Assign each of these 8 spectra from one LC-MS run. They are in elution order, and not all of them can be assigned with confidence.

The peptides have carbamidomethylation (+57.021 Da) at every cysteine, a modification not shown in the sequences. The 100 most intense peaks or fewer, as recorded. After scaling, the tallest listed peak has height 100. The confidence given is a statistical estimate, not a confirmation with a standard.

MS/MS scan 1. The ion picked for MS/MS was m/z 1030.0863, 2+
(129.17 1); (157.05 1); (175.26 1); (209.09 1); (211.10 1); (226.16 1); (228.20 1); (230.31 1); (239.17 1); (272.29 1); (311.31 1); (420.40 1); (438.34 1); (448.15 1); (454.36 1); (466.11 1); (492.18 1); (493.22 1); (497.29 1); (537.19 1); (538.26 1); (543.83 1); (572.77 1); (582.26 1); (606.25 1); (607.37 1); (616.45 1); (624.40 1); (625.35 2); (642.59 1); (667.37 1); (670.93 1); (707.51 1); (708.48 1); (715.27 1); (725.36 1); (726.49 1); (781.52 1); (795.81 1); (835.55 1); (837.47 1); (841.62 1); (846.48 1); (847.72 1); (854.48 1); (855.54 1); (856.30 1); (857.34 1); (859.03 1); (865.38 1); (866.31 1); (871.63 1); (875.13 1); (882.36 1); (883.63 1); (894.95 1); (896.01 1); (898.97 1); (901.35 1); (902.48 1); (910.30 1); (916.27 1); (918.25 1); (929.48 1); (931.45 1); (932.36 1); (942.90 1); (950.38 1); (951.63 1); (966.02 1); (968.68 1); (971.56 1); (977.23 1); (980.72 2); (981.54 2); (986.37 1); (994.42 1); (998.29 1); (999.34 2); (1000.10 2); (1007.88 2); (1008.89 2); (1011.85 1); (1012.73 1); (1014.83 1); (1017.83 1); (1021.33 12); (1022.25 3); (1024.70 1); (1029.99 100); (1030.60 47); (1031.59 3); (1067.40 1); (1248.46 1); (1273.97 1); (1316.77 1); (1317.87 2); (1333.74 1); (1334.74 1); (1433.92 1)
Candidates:
* VQTHASTPAVVVSRQPKPR with an M+1 precursor - confident
Modifications: none
Explained peaks: y1-H2O+ = 157.05, y1+ = 175.26, b2-NH3+ = 211.10, b2+ = 228.20, y2+ = 272.29, b3-H2O+ = 311.31, b4-H2O+ = 448.15, b4+ = 466.11, y4+ = 497.29, b5+ = 537.19, b6-H2O+ = 606.25, b6+ = 624.40, y5+ = 625.35, b7-H2O+ = 707.51, b7-H2O+ M+1 = 708.48, b7+ = 725.36, y6+ = 781.52, y17++ = 916.27, y12-NH3+ = 1316.77, y12+ = 1333.74, y12+ M+1 = 1334.74, b14+ = 1433.92

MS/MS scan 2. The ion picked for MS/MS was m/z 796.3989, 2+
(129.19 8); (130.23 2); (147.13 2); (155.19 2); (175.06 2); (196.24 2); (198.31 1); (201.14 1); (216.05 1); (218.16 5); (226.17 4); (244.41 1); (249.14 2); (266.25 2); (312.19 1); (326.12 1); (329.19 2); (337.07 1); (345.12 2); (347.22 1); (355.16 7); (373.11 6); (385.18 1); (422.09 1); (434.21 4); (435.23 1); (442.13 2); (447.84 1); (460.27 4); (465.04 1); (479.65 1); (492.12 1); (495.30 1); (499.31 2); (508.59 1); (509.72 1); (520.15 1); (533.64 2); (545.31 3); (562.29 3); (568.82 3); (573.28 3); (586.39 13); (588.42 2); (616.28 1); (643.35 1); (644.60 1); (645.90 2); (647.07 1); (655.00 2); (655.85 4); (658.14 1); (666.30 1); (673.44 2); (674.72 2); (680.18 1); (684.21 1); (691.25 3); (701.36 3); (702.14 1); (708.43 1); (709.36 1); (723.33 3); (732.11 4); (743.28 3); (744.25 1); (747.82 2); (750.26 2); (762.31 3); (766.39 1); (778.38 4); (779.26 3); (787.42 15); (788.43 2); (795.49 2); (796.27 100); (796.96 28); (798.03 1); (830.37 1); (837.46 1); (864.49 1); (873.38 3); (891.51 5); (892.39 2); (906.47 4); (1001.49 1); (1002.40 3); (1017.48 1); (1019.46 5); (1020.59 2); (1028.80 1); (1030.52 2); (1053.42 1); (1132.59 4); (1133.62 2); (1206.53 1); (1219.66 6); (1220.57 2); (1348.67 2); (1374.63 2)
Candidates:
* [Formyl]-SKESLQEAEKSEAK - probable
Modifications: formylation on the N-terminus
Explained peaks: y1-H2O+ = 129.19, y1+ = 147.13, y2-NH3+ = 201.14, a2+ = 216.05, y2+ = 218.16, b2-H2O+ = 226.17, y3-H2O+ = 329.19, a3+ = 345.12, y3+ = 347.22, b3-H2O+ = 355.16, b3+ = 373.11, y4+ = 434.21, y4+ M+1 = 435.23, b4-H2O+ = 442.13, b4+ = 460.27, y5+ = 562.29, b5+ = 573.28, y6+ = 691.25, b6+ = 701.36, y7+ = 762.31, precursor-H2O++ = 787.42, b7+ = 830.37, y8+ = 891.51, y8+ M+1 = 892.39, y9-H2O+ = 1001.49, y9+ = 1019.46, y9+ M+1 = 1020.59, b9+ = 1030.52, y10+ = 1132.59, y10+ M+1 = 1133.62, y11+ = 1219.66, y11+ M+1 = 1220.57, y12+ = 1348.67, b12+ = 1374.63

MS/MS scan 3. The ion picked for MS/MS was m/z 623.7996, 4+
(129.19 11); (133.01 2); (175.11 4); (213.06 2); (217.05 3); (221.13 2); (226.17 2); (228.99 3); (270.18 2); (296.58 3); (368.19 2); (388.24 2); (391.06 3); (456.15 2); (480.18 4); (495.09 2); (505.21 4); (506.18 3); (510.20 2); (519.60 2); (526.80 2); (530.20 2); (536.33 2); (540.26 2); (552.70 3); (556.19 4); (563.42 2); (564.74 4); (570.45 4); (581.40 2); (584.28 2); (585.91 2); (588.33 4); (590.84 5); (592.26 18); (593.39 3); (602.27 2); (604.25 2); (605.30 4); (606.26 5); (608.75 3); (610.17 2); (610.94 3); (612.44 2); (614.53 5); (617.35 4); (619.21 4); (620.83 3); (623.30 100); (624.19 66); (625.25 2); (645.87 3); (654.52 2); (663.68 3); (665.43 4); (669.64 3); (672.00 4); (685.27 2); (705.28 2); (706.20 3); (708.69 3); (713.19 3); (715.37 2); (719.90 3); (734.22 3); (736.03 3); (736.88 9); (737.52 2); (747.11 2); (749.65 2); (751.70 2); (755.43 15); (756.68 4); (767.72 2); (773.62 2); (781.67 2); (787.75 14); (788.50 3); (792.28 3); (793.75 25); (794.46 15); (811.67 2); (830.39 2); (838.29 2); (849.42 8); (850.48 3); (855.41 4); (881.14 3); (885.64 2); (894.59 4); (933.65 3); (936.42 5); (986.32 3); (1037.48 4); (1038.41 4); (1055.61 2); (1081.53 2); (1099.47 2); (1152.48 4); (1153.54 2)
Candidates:
* IN[Deamidated]GPDECGRVIKDTSGSISNTDR - confident
Modifications: deamidation on N2
Explained peaks: y1+ = 175.11, b5-H2O+ = 480.18, y4+ = 505.21, y16-H2O+++ = 563.42, y5+ = 592.26, y5+ M+1 = 593.39, b6-NH3+ = 610.17, y6+ = 705.28, y14++ = 747.11, y21+++ = 755.43, y22+++ = 793.75, y8+ = 849.42, y8+ M+1 = 850.48, b17++ = 894.59, y17++ = 933.65, y9+ = 936.42, y10+ = 1037.48, y19++ = 1055.61, b10+ = 1099.47, y11+ = 1152.48, y11+ M+1 = 1153.54

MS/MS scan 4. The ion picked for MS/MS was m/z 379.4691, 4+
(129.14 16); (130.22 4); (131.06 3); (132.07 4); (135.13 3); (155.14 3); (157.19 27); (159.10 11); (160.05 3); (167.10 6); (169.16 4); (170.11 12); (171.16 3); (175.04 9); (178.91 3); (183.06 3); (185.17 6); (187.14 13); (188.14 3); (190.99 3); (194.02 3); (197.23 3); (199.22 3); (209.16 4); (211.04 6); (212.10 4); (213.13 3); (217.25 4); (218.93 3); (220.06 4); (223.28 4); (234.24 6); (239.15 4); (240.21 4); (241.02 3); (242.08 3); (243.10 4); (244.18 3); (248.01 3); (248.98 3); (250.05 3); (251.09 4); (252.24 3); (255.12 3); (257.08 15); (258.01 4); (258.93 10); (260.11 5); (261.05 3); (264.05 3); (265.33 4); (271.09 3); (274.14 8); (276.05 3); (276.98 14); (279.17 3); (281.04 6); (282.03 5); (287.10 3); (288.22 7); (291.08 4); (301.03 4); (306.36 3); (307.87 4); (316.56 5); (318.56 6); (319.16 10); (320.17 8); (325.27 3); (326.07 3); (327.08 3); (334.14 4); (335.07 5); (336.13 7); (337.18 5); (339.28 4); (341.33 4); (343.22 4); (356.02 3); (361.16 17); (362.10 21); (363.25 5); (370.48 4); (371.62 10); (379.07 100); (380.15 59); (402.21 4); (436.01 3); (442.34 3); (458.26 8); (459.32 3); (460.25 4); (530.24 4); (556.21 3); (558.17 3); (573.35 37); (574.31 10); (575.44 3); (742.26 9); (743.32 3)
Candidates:
* WTILMKPDQKVR - confident
Modifications: none
Explained peaks: y1-H2O+ = 157.19, y1+ = 175.04, y2+ = 274.14, b2+ = 288.22, y6++ = 371.62, y3+ = 402.21, y4+ = 530.24, y6+ = 742.26, y6+ M+1 = 743.32

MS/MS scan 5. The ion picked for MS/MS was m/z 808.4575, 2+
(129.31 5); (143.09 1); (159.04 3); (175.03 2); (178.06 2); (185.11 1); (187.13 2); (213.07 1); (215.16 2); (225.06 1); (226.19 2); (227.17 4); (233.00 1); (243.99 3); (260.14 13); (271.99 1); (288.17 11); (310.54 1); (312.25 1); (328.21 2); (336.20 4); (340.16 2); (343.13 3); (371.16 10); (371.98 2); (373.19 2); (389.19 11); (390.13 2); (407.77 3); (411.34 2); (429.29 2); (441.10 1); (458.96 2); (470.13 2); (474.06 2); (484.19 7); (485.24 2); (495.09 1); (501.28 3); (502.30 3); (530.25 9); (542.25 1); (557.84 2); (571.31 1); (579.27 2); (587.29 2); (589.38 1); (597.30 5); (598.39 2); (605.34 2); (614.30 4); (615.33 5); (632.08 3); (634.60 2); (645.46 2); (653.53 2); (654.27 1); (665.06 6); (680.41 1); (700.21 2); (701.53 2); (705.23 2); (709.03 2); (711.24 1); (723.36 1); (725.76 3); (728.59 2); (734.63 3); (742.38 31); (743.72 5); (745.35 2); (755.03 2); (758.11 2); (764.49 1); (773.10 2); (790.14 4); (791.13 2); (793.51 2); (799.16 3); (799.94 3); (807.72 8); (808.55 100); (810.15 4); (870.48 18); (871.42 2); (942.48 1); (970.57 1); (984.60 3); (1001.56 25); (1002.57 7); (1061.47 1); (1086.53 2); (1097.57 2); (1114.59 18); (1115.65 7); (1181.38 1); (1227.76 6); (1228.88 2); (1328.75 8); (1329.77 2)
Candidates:
* TWTILMKPDQKVR - confident
Modifications: none
Explained peaks: W immonium = 159.04, y1+ = 175.03, a2+ = 260.14, b2+ = 288.17, b3-H2O+ = 371.16, b3-H2O+ M+1 = 371.98, b3+ = 389.19, b3+ M+1 = 390.13, b4-H2O+ = 484.19, b4-H2O+ M+1 = 485.24, y8++ = 501.28, b4+ = 502.30, y4+ = 530.25, y9++ = 557.84, a5+ = 587.29, b5-H2O+ = 597.30, b5-H2O+ M+1 = 598.39, y10++ = 614.30, b5+ = 615.33, y5+ = 645.46, y11++ = 665.06, y6+ = 742.38, y7+ = 870.48, y7+ M+1 = 871.42, y8-NH3+ = 984.60, y8+ = 1001.56, y8+ M+1 = 1002.57, b9+ = 1086.53, y9-NH3+ = 1097.57, y9+ = 1114.59, y9+ M+1 = 1115.65, y10+ = 1227.76, y10+ M+1 = 1228.88, y11+ = 1328.75, y11+ M+1 = 1329.77

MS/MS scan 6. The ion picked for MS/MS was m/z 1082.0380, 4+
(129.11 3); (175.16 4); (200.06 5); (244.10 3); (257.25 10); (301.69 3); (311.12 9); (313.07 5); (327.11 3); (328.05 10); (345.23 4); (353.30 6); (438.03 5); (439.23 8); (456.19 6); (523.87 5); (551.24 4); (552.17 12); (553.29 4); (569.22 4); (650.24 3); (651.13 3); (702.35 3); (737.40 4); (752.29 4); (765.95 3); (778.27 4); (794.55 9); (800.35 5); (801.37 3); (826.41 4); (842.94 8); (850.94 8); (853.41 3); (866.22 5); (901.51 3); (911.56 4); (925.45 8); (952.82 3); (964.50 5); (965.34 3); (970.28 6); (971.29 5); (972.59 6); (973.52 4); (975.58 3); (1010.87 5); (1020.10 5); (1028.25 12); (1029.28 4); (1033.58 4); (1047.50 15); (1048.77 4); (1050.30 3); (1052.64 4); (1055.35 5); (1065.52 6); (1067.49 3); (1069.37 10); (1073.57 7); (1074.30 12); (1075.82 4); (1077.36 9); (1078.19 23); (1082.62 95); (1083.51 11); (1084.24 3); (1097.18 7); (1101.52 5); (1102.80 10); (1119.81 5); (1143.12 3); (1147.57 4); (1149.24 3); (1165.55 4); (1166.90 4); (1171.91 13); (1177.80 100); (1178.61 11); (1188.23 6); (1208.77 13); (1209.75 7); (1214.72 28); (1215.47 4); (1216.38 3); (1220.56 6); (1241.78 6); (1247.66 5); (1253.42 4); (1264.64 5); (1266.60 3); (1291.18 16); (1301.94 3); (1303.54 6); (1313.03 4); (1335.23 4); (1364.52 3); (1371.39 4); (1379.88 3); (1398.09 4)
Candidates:
* QAQQIVQPQSPLVDSQRKPGCYDNGKHYQINQQWER with an M+1 precursor - probable
Modifications: only the fixed ones
Explained peaks: y1+ = 175.16, b2+ = 200.06, b3-NH3+ = 311.12, b3+ = 328.05, b4-NH3+ = 439.23, b4+ = 456.19, b5-NH3+ = 552.17, b5-NH3+ M+1 = 553.29, b5+ = 569.22, precursor-H2O++++ = 1077.36, y8+ = 1101.52, a11+ = 1177.80, y9+ = 1264.64

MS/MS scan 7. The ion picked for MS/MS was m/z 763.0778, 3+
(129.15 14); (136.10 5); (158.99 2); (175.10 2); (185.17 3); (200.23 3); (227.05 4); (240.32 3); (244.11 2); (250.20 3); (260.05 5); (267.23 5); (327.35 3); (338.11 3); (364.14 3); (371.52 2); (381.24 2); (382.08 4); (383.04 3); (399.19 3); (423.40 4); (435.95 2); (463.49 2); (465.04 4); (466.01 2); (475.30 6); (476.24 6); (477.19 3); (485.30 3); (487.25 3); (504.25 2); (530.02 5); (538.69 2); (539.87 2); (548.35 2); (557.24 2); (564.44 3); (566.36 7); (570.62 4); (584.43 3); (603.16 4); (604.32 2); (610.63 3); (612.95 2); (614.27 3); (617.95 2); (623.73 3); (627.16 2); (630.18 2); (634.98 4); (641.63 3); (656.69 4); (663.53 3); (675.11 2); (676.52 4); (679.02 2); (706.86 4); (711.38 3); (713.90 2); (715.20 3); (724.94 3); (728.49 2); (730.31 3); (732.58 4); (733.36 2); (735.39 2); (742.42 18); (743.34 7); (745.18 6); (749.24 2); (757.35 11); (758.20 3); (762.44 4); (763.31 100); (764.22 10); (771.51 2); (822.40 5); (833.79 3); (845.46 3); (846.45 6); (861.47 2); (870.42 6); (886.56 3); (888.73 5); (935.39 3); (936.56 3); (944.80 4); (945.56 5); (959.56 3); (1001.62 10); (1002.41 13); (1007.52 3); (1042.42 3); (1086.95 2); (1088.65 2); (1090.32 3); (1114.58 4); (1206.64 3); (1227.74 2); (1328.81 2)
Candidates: unknown

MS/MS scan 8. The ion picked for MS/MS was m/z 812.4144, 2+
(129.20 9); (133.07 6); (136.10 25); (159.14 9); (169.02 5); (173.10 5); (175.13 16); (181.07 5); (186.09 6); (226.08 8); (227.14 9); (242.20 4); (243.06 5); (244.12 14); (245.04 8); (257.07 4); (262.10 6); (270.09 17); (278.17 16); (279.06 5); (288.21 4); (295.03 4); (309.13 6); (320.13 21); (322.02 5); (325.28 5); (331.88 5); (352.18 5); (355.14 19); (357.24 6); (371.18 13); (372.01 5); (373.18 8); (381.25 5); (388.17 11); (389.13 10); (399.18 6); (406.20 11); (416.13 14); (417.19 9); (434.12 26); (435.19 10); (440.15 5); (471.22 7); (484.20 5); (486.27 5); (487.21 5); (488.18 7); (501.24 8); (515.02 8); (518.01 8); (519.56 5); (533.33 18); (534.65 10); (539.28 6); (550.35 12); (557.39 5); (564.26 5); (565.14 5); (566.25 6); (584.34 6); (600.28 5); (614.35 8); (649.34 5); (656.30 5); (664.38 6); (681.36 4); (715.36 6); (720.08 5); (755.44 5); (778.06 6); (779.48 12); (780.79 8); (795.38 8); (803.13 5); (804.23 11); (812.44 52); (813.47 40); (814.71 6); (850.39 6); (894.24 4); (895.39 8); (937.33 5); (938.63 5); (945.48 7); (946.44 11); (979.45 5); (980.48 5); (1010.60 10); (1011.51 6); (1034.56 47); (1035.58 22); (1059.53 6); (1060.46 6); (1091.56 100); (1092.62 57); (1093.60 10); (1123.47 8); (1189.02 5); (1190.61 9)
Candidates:
* [Formyl]-QYNVGPSASQYLLR - probable
Modifications: formylation on the N-terminus
Explained peaks: a1+ = 129.20, Y immonium = 136.10, y1+ = 175.13, y2+ = 288.21, b2+ = 320.13, a3+ = 406.20, b3-H2O+ = 416.13, b3+ = 434.12, b3+ M+1 = 435.19, y9++ = 518.01, b4+ = 533.33, y6+ = 779.48, y7+ = 850.39, y9+ = 1034.56, y9+ M+1 = 1035.58, y10+ = 1091.56, y10+ M+1 = 1092.62, y11+ = 1190.61

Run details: Material from Sus scrofa domesticus was analysed. The study asks which proteins in seminal plasma extracellular vesicles relate to sperm motility in boars. Eight Duroc boars were split into high and low sperm motility groups (four each), and vesicle proteomes were compared by label-free LC-MS/MS alongside whole-transcriptome sequencing. The enzyme used for digestion was trypsin. MS/MS fragmentation: HCD. The fragment scans are low resolution (about ±0.5 m/z).